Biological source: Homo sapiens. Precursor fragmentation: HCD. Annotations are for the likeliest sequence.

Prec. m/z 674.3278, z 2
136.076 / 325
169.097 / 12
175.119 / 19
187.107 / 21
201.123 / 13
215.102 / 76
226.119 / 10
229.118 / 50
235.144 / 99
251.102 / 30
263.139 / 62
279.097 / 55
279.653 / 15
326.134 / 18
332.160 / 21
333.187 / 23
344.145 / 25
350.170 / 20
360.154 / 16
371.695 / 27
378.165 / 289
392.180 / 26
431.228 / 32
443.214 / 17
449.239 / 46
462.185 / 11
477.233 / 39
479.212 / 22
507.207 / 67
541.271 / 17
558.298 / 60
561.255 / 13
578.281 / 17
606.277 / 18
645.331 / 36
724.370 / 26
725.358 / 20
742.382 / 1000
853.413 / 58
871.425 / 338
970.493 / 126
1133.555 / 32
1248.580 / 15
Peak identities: 175.119 = y1; 333.187 = y3; 558.298 = y5; 645.331 = y6; 742.382 = y7; 371.695 = y7(2+); 871.425 = y8; 970.493 = y9; 1133.555 = y10; 1248.580 = y11; 215.102 = b2; 378.165 = b3; 477.233 = b4; 606.277 = b5; 541.271 = y5-17; 724.370 = y7-18; 725.358 = y7-17; 853.413 = y8-18; 360.154 = b3-18; 187.107 = a2; 350.170 = a3; 449.239 = a4; 578.281 = a5; 201.123 = int. VE-28; 226.119 = int. PQ; 229.118 = int. VE; 235.144 = int. YV-28; 251.102 = int. DY-28; 263.139 = int. YV; 279.097 = int. DY; 392.180 = int. YVE; 507.207 = int. DYVE; 136.076 = immonium Y
Plausible peptides:
1. VDYVEPSPQGTR, probability 99%
Modified residues: none | Elemental formula: C58H90N16O21 | Intensity explained: 94% | Taxon: Homo sapiens | Observed mass: 1346.641 Da